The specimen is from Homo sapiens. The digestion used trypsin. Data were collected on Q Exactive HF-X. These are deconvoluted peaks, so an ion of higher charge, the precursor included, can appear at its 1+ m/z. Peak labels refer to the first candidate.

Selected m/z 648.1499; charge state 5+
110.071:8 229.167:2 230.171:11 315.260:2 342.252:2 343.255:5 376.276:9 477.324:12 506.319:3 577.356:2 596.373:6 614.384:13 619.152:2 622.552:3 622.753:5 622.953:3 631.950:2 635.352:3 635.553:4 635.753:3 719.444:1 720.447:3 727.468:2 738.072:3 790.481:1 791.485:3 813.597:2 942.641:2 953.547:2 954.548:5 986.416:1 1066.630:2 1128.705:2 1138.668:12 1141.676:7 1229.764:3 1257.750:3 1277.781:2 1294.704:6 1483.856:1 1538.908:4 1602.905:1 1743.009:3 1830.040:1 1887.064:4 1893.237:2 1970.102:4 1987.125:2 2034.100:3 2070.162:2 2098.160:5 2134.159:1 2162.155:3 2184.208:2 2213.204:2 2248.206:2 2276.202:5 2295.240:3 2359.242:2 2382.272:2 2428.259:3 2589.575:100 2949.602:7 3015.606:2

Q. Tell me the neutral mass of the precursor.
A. 3235.713 Da, where the mass equals 5 times (m/z − 1.00728).

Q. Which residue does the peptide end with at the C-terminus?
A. The residue is lysine (K).

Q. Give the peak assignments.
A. 614.384 y3, 477.324 y2, 230.171 whole tag, 376.276 y1, 110.071 immonium H, 596.373 y3-H2O, 2276.202 b16, 2098.160 b15-CH4SO, 1887.064 b13, 635.553 precursor-CH4SO^5 iso1, 1970.102 b14-CH4SO, 635.352 precursor-CH4SO^5, 635.753 precursor-CH4SO^5 iso2, 2034.100 b14, 1257.750 b7, 1743.009 b11, 2162.155 b15, 1128.705 b6, 942.641 b4, 2359.242 b17-CH4SO, 813.597 b3, 2248.206 a16, 727.468 y4, 1483.856 b9-NH3, 1830.040 b12, 2134.159 a15

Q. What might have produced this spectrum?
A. [TMT6plex]-K[TMT6plex]LLEGEESRLESGM[Oxidation]QNM[Oxidation]SIHTK[TMT6plex] 98%

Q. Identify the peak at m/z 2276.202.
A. m/z 2276.202, ion b16, the first 16 residues (KLLEGEESRLESGMQN), charge 1+.

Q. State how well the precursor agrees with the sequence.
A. Computed m/z 648.1503, giving -0.6 ppm error.